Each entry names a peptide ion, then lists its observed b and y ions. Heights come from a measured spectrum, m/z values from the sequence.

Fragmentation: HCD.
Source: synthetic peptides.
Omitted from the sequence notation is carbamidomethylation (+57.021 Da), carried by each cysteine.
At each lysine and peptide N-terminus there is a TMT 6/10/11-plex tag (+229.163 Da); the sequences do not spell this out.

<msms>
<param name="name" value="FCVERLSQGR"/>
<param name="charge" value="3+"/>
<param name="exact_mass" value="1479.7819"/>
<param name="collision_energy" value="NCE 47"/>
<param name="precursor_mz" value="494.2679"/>
<productMz>765.380 636.338 625.332 560.315 552.783 537.269 517.786 472.767 461.244 447.231 423.233 377.239 360.199 358.712 232.140 175.119</productMz>
<rel_int>0.170 0.230 0.020 0.530 0.090 1.000 0.040 0.060 0.210 0.720 0.030 0.730 0.170 0.160 0.230 0.800</rel_int>
<label>"b4" "b3" "b8(2+)" "y5" "y9(2+)" "b2" "b6(2+)" "y8(2+)" "b5(2+)" "y4" "y7(2+)" "b1" "y3" "y6(2+)" "y2" "y1"</label>
</msms>

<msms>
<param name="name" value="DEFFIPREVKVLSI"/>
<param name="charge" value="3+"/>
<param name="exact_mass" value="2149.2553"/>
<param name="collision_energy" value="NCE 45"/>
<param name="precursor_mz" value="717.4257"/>
<productMz>1362.725 1269.809 1016.655 910.030 903.540 887.613 881.461 839.019 788.544 768.377 681.866 635.408 632.332 621.308 567.811 474.240 345.197 219.134 132.102</productMz>
<rel_int>0.020 0.030 0.030 0.020 0.060 0.020 0.360 0.040 0.050 0.790 0.030 0.130 0.060 1.000 0.080 0.780 0.590 0.140 0.060</rel_int>
<label>"b9" "y9" "y7" "b11(2+)" "y13(2+)" "y6" "b5" "y12(2+)" "y5" "b4" "b9(2+)" "y9(2+)" "b8(2+)" "b3" "b7(2+)" "b2" "b1" "y2" "y1"</label>
</msms>

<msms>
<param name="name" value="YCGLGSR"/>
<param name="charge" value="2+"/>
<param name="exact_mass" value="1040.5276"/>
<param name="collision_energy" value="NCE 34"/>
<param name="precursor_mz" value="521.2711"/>
<productMz>867.423 780.391 723.370 649.309 610.286 553.264 489.278 393.234 319.172 262.151 175.119</productMz>
<rel_int>0.320 0.390 0.480 0.340 0.440 0.190 0.230 0.320 0.100 0.060 1.000</rel_int>
<label>"b6" "b5" "b4" "y6" "b3" "b2" "y5" "b1" "y3" "y2" "y1"</label>
</msms>

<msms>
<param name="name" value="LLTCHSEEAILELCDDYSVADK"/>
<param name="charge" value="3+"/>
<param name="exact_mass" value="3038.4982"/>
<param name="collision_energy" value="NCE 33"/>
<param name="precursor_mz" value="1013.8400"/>
<productMz>1301.588 1141.557 1026.531 941.508 911.504 854.476 813.424 748.903 748.440 717.417 692.361 661.408 635.819 600.300 562.340 557.386 535.779 491.303 471.257 456.338 427.741 376.276 343.254</productMz>
<rel_int>0.070 0.060 0.120 0.050 0.150 0.080 0.150 0.070 0.280 0.090 0.340 0.150 1.000 0.450 0.400 0.040 0.130 0.130 0.050 0.070 0.040 0.670 0.110</rel_int>
<label>"y9" "y8" "y7" "b6" "y6" "b5" "b12(2+)" "b11(2+)" "y5" "b4" "b10(2+)" "y4" "b9(2+)" "b8(2+)" "y3" "b3" "b7(2+)" "y2" "b6(2+)" "b2" "b5(2+)" "y1" "b1"</label>
</msms>

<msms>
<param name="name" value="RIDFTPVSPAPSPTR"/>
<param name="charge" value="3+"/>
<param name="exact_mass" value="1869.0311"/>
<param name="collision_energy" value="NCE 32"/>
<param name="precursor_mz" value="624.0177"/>
<productMz>1313.741 1256.663 1145.652 1109.595 1058.620 1008.547 911.495 862.498 848.467 812.426 761.451 749.417 725.394 657.374 628.341 621.856 614.382 573.329 557.304 555.301 529.813 504.777 480.279 460.251 431.753 406.717 386.271 381.229 373.219 363.201 314.674 307.695 279.156 193.639 175.119</productMz>
<rel_int>0.020 0.150 0.130 0.030 0.120 0.240 0.110 0.170 0.040 0.660 0.040 0.060 1.000 0.320 0.210 0.070 0.090 0.720 0.790 0.010 0.640 0.090 0.170 0.050 0.360 0.150 0.010 0.100 0.060 0.210 0.030 0.950 0.210 0.020 0.080</rel_int>
<label>"b10" "y12" "b8" "y11" "b7" "y10" "y9" "b5" "b14(2+)" "y8" "b4" "b12(2+)" "y7" "b10(2+)" "y6" "b9(2+)" "b3" "b8(2+)" "y5" "y11(2+)" "b7(2+)" "y10(2+)" "b6(2+)" "y4" "b5(2+)" "y8(2+)" "b1" "b4(2+)" "y3" "y7(2+)" "y6(2+)" "b3(2+)" "y5(2+)" "b1(2+)" "y1"</label>
</msms>

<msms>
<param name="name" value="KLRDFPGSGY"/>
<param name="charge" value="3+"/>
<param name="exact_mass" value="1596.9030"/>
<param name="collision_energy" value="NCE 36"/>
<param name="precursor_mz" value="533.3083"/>
<productMz>1118.709 1011.489 708.922 680.411 636.895 627.277 608.384 587.428 559.858 486.324 480.209 428.810 350.760 326.135 294.218 239.103 182.081</productMz>
<rel_int>0.020 0.050 0.630 0.540 0.780 0.170 0.140 0.040 0.270 0.900 0.220 0.090 0.030 0.060 0.040 0.520 1.000</rel_int>
<label>"b5" "y9" "b9(2+)" "b8(2+)" "b7(2+)" "y6" "b6(2+)" "b1" "b5(2+)" "b4(2+)" "y5" "b3(2+)" "b2(2+)" "y3" "b1(2+)" "y2" "y1"</label>
</msms>

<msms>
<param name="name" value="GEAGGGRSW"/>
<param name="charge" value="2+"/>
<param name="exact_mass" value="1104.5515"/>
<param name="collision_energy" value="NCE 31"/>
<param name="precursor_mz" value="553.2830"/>
<productMz>819.374 690.332 658.336 619.295 601.314 562.273 487.271 451.238 416.234 407.722 292.129 287.192 205.097</productMz>
<rel_int>0.150 0.600 0.300 0.210 0.250 0.050 0.210 0.400 0.460 1.000 0.470 0.120 0.300</rel_int>
<label>"y8" "y7" "b6" "y6" "b5" "y5" "b3" "b8(2+)" "b2" "b7(2+)" "y2" "b1" "y1"</label>
</msms>

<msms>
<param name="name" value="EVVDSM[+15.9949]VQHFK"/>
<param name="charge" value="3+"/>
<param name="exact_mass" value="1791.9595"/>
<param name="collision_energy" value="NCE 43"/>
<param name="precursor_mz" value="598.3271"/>
<productMz>1005.512 906.444 887.530 788.462 759.409 672.377 660.403 557.350 523.344 458.281 376.276 359.213 330.705</productMz>
<rel_int>0.020 0.080 0.020 0.050 0.430 0.640 0.330 0.270 1.000 0.700 0.850 0.340 0.230</rel_int>
<label>"b7" "b6" "y5" "y4" "b5" "b4" "y3" "b3" "y2" "b2" "y1" "b1" "y3(2+)"</label>
</msms>

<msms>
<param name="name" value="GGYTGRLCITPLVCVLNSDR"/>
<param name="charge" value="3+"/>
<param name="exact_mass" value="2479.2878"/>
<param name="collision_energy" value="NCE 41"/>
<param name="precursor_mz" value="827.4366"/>
<productMz>1273.657 1172.609 1153.595 1075.556 1052.566 962.472 889.468 863.404 809.453 759.919 703.373 665.346 654.850 608.324 604.305 586.808 547.784 507.276 491.221 411.227 377.178 344.213 290.146 287.192 175.119</productMz>
<rel_int>0.090 0.330 0.050 0.070 0.040 0.190 0.170 0.210 0.290 0.500 0.180 0.070 0.310 0.200 0.180 0.040 0.160 0.190 0.110 0.140 0.090 0.060 0.070 0.080 1.000</rel_int>
<label>"y11" "y10" "b19(2+)" "y9" "b17(2+)" "y8" "b14(2+)" "y7" "b13(2+)" "b12(2+)" "y6" "b5" "b10(2+)" "b4" "y5" "y10(2+)" "b8(2+)" "b3" "y4" "b6(2+)" "y3" "b2" "y2" "b1" "y1"</label>
</msms>

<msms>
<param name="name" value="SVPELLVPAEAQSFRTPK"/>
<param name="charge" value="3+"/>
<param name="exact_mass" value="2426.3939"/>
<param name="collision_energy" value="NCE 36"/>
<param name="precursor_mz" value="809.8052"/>
<productMz>1854.032 1672.958 1559.874 1463.831 1460.806 1363.753 1292.716 1264.735 1163.673 1092.636 1056.107 1006.573 978.044 967.603 964.578 958.046 927.520 893.525 877.546 868.534 836.983 780.441 755.450 730.907 682.380 646.862 642.366 582.340 574.376 546.822 513.323 482.793 473.328 416.271 376.276 317.202</productMz>
<rel_int>0.010 0.040 0.100 0.010 0.900 0.050 0.040 0.040 0.090 0.040 0.060 0.760 0.020 0.370 0.060 0.050 0.040 0.120 0.030 0.440 0.120 0.220 0.440 0.770 0.010 0.020 0.300 0.320 0.100 0.020 0.010 0.020 0.220 1.000 0.090 0.720</rel_int>
<label>"b15" "y13" "y12" "b12" "y11" "y10" "y9" "b10" "y8" "y7" "y17(2+)" "y16(2+)" "b16(2+)" "b7" "y6" "y15(2+)" "b15(2+)" "y14(2+)" "y5" "b6" "y13(2+)" "y12(2+)" "b5" "y11(2+)" "y10(2+)" "y9(2+)" "b4" "y8(2+)" "y3" "y7(2+)" "b3" "y6(2+)" "y2" "b2" "y1" "b1"</label>
</msms>

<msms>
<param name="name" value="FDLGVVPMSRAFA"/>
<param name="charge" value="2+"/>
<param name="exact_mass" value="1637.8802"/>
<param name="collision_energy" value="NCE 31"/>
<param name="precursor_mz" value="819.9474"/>
<productMz>1262.656 1147.629 1034.545 977.524 878.455 860.508 779.387 775.424 761.440 701.889 666.371 662.371 605.350 492.266 377.239 237.123</productMz>
<rel_int>0.120 0.360 0.290 0.070 0.210 0.760 0.430 0.210 0.580 0.100 0.250 0.220 0.260 1.000 0.290 0.040</rel_int>
<label>"y12" "y11" "y10" "y9" "y8" "b6" "y7" "b12(2+)" "b5" "b11(2+)" "b10(2+)" "b4" "b3" "b2" "b1" "y2"</label>
</msms>

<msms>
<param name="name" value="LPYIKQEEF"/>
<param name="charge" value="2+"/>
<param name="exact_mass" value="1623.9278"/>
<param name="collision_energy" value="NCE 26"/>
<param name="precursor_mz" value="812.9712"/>
<productMz>1282.688 1185.635 1073.712 1022.572 909.488 730.432 716.454 665.910 641.848 603.370 601.389 537.360 440.307 343.254</productMz>
<rel_int>1.000 0.020 0.010 0.030 0.090 0.260 0.060 0.140 0.210 0.030 0.050 0.060 0.010 0.590</rel_int>
<label>"y8" "y7" "b5" "y6" "y5" "b8(2+)" "b4" "b7(2+)" "y8(2+)" "b3" "b6(2+)" "b5(2+)" "b2" "b1"</label>
</msms>